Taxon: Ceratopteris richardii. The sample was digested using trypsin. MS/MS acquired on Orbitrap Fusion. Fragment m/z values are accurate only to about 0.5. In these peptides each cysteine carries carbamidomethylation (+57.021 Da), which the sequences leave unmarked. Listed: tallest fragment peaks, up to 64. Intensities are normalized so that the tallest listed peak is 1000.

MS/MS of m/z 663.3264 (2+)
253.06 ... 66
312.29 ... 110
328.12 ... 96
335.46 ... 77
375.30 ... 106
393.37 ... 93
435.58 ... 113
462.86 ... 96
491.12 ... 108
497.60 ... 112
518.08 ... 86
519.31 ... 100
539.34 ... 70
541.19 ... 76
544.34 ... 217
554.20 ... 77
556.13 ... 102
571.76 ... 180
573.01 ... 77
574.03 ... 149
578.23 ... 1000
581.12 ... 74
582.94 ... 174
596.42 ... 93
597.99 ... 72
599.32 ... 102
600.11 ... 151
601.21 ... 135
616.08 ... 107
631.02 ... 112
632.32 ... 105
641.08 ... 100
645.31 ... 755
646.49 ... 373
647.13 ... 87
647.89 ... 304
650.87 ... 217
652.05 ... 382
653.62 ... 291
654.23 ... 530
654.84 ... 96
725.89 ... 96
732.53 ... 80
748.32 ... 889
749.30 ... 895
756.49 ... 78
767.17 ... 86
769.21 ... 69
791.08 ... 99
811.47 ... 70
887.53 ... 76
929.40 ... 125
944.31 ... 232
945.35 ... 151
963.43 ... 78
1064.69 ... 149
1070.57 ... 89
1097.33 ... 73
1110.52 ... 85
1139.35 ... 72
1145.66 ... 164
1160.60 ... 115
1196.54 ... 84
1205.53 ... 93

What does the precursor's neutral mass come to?
That works out to 1324.638 Da: (m/z − 1.00728) × 2.

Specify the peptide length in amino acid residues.
The peptide is 12 residues long.

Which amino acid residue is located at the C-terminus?
Phenylalanine, written F.

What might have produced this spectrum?
VTPVM[+15.9949]GFPVESF
Match confidence: 99%

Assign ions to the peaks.
578.23 (y5), 748.32 (b7), 654.23 (precursor-H2O 2+), 944.31 (b9), 544.34 (b5), 945.35 (b9 isotope), 929.40 (y8), 1160.60 (b11), 253.06 (y2)

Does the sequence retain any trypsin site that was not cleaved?
No, none.

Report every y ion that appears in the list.
y2, y5 and y8.

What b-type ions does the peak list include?
b5, b7, b9 and b11.

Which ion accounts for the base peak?
The ion observed at m/z 578.23 is y5. It represents the last 5 residues (PVESF), charge 1+.